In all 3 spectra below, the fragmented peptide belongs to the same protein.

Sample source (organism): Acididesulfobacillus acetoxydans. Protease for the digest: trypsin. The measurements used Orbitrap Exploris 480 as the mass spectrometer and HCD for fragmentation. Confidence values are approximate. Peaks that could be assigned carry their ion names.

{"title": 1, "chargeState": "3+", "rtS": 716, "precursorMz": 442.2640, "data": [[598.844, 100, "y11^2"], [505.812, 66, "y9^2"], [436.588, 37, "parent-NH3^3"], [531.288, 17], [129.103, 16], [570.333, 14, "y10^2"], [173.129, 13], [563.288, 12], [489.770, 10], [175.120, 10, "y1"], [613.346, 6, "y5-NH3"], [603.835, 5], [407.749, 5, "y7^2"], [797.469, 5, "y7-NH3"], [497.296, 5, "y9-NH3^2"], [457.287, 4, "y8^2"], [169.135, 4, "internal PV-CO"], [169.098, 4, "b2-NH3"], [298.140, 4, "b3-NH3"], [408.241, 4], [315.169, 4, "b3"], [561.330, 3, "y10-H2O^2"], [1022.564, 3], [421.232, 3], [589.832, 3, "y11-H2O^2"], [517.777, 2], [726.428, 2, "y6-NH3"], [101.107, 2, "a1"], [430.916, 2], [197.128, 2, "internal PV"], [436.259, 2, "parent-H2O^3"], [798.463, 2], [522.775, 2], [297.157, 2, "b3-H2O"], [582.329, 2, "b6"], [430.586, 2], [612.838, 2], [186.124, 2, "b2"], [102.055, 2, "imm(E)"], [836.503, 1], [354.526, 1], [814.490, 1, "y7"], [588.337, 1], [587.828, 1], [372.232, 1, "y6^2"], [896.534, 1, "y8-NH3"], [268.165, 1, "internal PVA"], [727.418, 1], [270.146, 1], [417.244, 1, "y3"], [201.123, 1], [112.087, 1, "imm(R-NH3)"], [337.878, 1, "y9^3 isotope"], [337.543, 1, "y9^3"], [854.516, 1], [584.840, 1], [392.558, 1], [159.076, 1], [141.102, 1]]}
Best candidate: KGEPVAIGRLER (prob. 99%)

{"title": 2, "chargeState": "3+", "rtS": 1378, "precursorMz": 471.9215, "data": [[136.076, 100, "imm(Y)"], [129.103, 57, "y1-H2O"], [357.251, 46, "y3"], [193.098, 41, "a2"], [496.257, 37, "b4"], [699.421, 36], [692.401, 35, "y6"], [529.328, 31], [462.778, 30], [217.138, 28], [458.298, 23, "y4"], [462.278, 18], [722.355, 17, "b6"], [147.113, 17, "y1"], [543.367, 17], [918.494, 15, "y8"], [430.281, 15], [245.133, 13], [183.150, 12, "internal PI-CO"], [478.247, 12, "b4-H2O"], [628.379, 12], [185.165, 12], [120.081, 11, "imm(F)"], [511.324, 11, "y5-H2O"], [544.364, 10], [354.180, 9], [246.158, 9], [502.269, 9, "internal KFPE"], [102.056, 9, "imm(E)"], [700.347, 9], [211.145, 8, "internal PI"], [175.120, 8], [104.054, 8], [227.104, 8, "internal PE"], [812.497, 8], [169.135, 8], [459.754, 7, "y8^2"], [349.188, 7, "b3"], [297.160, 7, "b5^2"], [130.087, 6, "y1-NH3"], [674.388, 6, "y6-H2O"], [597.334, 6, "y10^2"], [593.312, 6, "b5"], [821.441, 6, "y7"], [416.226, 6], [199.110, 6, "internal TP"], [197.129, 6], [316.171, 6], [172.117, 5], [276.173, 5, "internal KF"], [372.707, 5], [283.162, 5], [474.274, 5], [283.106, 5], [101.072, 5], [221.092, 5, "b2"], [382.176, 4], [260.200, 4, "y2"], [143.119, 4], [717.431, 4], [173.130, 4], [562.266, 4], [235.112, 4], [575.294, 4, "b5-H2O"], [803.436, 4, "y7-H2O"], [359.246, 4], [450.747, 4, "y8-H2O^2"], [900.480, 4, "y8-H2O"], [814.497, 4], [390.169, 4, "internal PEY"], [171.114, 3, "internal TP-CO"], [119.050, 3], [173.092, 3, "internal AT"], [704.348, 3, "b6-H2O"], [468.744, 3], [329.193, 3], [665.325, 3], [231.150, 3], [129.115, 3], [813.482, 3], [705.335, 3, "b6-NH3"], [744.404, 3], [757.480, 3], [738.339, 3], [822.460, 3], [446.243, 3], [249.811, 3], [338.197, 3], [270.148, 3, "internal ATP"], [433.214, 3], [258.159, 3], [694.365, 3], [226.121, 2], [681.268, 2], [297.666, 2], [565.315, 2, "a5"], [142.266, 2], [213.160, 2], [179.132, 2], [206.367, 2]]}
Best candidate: GYKFPEYATPIK (prob. 99%)

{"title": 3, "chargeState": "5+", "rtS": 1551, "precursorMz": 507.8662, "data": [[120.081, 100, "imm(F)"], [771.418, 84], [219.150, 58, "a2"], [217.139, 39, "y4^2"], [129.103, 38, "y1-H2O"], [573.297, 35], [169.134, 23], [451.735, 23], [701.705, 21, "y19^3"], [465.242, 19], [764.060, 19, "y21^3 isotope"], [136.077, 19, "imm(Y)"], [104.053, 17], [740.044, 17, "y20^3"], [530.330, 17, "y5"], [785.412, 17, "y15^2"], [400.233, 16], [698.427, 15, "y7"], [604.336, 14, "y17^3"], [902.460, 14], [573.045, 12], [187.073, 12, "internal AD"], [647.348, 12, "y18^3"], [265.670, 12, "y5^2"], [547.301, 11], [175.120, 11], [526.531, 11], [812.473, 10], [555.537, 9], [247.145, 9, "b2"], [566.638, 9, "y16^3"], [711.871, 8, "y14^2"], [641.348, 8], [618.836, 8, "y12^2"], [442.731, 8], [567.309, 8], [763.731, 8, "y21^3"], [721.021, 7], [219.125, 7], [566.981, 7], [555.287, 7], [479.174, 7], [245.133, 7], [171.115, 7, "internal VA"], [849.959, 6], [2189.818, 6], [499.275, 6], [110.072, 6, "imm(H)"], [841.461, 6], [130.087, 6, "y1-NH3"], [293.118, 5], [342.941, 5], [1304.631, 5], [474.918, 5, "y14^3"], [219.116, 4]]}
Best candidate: FVADYEIKFGESHGEKPAPTGKK (prob. 99%)

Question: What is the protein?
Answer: Ferredoxin-NADP+ reductase (DEACI_2509, A0A8S0VXP4).

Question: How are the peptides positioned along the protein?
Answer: KGEPVAIGRLER (107-118), FVADYEIKFGESHGEKPAPTGKK (119-141), GYKFPEYATPIK (267-278).

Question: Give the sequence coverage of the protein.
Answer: 47/467 residues (10%).